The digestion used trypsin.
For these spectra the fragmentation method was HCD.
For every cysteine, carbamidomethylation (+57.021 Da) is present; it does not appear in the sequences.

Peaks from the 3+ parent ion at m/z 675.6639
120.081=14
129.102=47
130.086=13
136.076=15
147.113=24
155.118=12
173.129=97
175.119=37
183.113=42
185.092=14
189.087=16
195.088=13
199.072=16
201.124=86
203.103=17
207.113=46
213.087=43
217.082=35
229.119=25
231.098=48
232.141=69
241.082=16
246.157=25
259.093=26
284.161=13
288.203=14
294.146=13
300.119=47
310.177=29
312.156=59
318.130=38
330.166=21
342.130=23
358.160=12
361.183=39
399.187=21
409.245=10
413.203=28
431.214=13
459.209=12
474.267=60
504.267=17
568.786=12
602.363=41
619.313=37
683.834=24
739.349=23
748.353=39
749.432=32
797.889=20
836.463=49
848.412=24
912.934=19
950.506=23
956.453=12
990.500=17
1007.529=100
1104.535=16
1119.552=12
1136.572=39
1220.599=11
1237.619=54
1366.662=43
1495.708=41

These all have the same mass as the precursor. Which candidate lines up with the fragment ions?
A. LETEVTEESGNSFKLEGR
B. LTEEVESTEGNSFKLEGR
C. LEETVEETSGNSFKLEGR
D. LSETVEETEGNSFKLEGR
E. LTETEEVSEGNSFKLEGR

LSETVEETEGNSFKLEGR (D).

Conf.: 99%
Fragment assignments:
120.081 → F immonium
173.129 → a2
175.119 → y1
183.113 → b2-H2O
189.087 → internal SE-CO
199.072 → internal SE-H2O
201.124 → b2
203.103 → internal ET-CO
213.087 → internal ET-H2O
217.082 → internal SE
229.119 → internal VE
231.098 → internal ET
232.141 → y2
241.082 → internal EE-H2O
259.093 → internal EE
300.119 → internal SET-H2O
312.156 → b3-H2O
318.130 → internal SET
330.166 → b3
358.160 → internal VEE
361.183 → y3
413.203 → b4-H2O
431.214 → b4
459.209 → internal ETVE
474.267 → y4
504.267 → y9²⁺
568.786 → y10²⁺
602.363 → y5
619.313 → y11²⁺
683.834 → y12²⁺
739.349 → y13-H2O²⁺
748.353 → y13²⁺
749.432 → y6
797.889 → y14²⁺
836.463 → y7
848.412 → y15²⁺
912.934 → y16²⁺
950.506 → y8
956.453 → y17²⁺
990.500 → y9-NH3
1007.529 → y9
1119.552 → y10-NH3
1136.572 → y10
1220.599 → y11-NH3
1237.619 → y11
1366.662 → y12
1495.708 → y13